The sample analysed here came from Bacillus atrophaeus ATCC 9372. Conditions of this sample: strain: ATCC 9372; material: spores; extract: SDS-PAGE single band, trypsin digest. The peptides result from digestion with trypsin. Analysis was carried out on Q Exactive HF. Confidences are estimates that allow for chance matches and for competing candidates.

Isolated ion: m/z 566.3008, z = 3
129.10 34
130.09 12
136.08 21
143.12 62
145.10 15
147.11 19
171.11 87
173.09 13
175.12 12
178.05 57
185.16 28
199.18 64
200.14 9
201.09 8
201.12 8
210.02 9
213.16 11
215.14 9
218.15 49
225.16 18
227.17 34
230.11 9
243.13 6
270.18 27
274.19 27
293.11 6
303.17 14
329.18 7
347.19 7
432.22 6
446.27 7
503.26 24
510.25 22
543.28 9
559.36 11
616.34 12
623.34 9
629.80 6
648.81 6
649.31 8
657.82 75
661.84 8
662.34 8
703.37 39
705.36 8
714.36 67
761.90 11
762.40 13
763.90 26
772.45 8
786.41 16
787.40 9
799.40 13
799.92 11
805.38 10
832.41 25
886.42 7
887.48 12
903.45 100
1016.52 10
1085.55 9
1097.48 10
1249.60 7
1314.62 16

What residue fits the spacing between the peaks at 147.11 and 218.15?
gap=71.04; residue=alanine (A); residue mass=71.04

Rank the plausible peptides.
VAVLGGDGNKYIYEAK, very strong, 99%

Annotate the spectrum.
171.11: b2+
657.82: y12++
714.36: y13++
143.12: a2+
218.15: y2+
129.10: y1-H2O+
185.16: VL-CO internal
270.18: b3+
763.90: y14++
510.25: y4+
136.08: immonium Y
147.11: y1+
1314.62: y12+
786.41: y6+
173.09: EA-CO internal
799.40: y15++
130.09: y1-NH3+
213.16: VL internal
623.34: y5+
200.14: y2-H2O+
1085.55: y9+
543.28: y9++
649.31: y12-NH3++
201.12: y2-NH3+
705.36: y13-H2O++
201.09: EA internal
329.18: y3-H2O+
347.19: y3+
648.81: y12-H2O++
293.11: YE internal
Another precursor seems to contribute: LLAESIAEGAR (2+), giving y1+ 175.12, b2+ 227.17, y3+ 303.17, y4+ 432.22, y5+ 503.26, y6+ 616.34, y7+ 703.37, y8+ 832.41, y9+ 903.45